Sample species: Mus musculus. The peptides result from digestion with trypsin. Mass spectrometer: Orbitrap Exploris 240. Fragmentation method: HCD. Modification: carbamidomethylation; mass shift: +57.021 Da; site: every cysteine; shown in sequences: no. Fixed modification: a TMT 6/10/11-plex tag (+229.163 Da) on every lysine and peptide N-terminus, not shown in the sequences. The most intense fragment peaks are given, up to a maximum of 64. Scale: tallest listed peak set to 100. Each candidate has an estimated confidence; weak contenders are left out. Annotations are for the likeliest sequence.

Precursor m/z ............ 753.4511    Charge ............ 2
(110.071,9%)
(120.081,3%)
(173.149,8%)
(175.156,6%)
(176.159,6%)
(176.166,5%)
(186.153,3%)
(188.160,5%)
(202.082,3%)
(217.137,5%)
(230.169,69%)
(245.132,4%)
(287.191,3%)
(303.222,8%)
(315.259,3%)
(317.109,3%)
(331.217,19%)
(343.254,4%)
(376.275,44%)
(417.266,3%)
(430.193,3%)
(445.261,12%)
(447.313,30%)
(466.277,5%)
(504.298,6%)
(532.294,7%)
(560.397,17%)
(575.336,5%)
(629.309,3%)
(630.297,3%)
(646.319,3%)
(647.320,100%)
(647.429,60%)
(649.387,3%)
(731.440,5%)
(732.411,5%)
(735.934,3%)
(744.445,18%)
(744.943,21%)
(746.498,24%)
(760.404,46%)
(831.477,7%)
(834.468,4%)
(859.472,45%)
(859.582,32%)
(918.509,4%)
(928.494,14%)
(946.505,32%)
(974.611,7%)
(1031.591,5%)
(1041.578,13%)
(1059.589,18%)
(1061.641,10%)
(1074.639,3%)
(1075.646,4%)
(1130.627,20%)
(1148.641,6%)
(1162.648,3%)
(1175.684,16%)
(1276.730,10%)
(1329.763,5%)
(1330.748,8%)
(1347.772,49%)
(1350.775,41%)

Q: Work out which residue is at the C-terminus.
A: Lysine (K)

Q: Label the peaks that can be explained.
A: 202.08 internal NS | 230.17 cleaved tag | 303.22 a1 | 317.11 internal NSD | 331.22 b1 | 376.28 y1 | 417.27 a2 | 430.19 internal NSDL | 445.26 b2 | 447.31 y2 | 504.30 a3 | 532.29 b3 | 560.40 y3 | 629.31 b4-H2O | 630.30 b4-NH3 | 647.32 b4 | 647.43 y4 | 732.41 a5 | 744.45 precursor-H2O++ | 744.94 precursor-NH3++ | 746.50 y5 | 760.40 b5 | 831.48 a6 | 859.47 b6 | 859.58 y6 | 918.51 a7 | 928.49 b7-H2O | 946.51 b7 | 974.61 y7 | 1031.59 a8 | 1041.58 b8-H2O | 1059.59 b8 | 1061.64 y8 | 1130.63 b9 | 1175.68 y9

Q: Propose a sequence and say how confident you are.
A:
1. TNSDLVSLAK (very high)

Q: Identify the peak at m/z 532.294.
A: The identity of the m/z 532.294 peak is b3: the first 3 residues (TNS), charge 1+.

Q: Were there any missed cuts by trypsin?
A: None were missed.

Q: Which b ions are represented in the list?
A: b1, b2, b3, b4, b5, b6, b7, b8 and b9.